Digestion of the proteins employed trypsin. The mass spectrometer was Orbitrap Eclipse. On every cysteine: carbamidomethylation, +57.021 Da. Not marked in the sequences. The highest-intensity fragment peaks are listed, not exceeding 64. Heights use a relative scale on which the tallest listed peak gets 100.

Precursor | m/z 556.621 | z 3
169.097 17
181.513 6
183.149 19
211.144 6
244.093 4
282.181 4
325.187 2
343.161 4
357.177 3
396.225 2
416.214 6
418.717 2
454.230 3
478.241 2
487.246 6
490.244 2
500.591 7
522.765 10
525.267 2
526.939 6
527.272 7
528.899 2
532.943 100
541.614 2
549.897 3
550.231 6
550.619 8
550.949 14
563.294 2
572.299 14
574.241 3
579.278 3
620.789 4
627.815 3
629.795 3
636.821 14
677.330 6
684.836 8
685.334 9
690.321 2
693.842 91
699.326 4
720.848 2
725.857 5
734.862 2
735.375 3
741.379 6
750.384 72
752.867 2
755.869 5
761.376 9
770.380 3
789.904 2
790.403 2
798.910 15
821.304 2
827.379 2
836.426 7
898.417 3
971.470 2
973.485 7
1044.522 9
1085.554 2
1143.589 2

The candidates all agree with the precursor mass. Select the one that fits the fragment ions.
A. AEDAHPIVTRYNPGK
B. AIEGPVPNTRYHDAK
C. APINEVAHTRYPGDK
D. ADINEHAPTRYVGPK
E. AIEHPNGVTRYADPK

C, APINEVAHTRYPGDK.

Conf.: firm
Fragment matches: 532.943 is y14^3, 693.842 is y12^2, 750.384 is y13^2, 183.149 is internal PI-CO, 169.097 is b2, 798.910 is y14^2, 550.949 is precursor-NH3^3, 636.821 is y11^2, 572.299 is y10^2, 522.765 is y9^2, 1044.522 is y9, 685.334 is y12-NH3^2, 761.376 is b14^2, 684.836 is y12-H2O^2, 550.619 is precursor-H2O^3, 973.485 is y8, 836.426 is y7, 500.591 is y13^3, 211.144 is internal PI, 741.379 is y13-H2O^2, 416.214 is y4, 487.246 is y8^2, 244.093 is internal NE, 282.181 is b3, 343.161 is internal NEV, 627.815 is y11-H2O^2, 357.177 is internal INE, 454.230 is internal PINE, 735.375 is y6, 579.278 is y5, 790.403 is y14-NH3^2, 325.187 is internal PIN, 478.241 is y8-H2O^2, 789.904 is y14-H2O^2, 396.225 is b4, 418.717 is y7^2, 525.267 is b5, 563.294 is y10-H2O^2, 1143.589 is y10, 752.867 is b14-NH3^2